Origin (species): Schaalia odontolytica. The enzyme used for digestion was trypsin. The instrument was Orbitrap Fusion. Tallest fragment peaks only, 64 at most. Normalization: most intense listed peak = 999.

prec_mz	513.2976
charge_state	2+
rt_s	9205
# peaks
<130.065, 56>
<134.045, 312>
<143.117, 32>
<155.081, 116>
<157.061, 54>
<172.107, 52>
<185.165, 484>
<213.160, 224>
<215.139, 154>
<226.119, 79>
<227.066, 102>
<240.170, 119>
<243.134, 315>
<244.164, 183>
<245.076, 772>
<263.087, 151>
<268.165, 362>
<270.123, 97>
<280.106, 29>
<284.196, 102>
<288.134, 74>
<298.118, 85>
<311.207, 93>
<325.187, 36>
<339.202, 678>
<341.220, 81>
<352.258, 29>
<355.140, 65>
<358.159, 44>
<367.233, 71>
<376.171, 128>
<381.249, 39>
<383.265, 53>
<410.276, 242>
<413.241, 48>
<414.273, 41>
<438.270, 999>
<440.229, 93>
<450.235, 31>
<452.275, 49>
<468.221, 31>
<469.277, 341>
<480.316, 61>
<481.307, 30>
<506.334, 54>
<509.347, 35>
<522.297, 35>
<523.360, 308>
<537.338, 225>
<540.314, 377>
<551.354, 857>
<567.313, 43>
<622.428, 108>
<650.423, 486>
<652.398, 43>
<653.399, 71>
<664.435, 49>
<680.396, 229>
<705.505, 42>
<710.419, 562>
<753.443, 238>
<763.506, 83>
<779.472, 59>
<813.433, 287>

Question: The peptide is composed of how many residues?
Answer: The peptide has 10 residues.

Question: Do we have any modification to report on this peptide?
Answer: No, none to report.

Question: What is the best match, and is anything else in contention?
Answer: VLPGIAVLED
Confidence: 99%

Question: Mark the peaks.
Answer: 438.270 [internal PGIAV], 551.354 [b6], 245.076 [y2-H2O], 339.202 [internal PGIA], 650.423 [b7], 185.165 [a2], 268.165 [internal LPG], 134.045 [y1], 523.360 [a6], 813.433 [y8], 213.160 [b2], 263.087 [y2], 376.171 [y3], 622.428 [a7], 284.196 [internal IAV], 763.506 [b8], 341.220 [internal GIAV], 367.233 [b4], 480.316 [b5], 413.241 [internal AVLE], 358.159 [y3-H2O], 381.249 [internal LPGI]

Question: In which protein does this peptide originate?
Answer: Phosphoglycerate kinase (pgk, A0A6N2TJ25), residues 388 to 397.